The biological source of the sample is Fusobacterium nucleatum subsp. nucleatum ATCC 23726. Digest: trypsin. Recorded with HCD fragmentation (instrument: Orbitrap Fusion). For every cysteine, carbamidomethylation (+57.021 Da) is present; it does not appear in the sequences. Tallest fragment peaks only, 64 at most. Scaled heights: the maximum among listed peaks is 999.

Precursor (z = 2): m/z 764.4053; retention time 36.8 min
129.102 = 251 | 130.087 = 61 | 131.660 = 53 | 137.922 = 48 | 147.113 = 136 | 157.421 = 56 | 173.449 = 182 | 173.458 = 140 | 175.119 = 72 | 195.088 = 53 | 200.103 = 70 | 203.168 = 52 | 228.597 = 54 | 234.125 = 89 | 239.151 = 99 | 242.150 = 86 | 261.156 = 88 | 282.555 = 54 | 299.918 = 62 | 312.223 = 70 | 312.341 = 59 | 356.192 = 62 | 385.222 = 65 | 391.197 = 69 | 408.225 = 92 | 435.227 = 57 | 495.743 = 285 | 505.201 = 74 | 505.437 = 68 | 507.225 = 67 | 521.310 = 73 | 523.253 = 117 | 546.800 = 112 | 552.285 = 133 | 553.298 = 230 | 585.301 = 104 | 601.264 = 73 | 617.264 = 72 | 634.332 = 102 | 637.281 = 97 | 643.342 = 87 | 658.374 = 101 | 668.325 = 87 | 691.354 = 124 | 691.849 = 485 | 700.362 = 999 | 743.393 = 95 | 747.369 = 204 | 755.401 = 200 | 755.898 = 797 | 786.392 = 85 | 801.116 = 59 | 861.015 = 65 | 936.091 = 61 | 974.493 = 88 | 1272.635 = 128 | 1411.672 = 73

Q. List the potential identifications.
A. VREAEREHIFNK, 99%

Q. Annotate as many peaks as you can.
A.
755.898	prec-NH3(2+)
495.743	b8-NH3(2+)
129.102	y1-H2O
755.401	prec-H2O(2+)
147.113	y1
552.285	b9-NH3(2+)
1272.635	y10
691.354	b11(2+)
585.301	b5
634.332	b10(2+)
658.374	y5
239.151	b2-NH3
408.225	y3
261.156	y2
521.310	y4
391.197	y3-NH3
385.222	b3
130.087	y1-NH3

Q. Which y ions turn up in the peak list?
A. y1, y2, y3, y4, y5 and y10.

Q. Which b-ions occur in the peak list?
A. b3, b5, b10 and b11.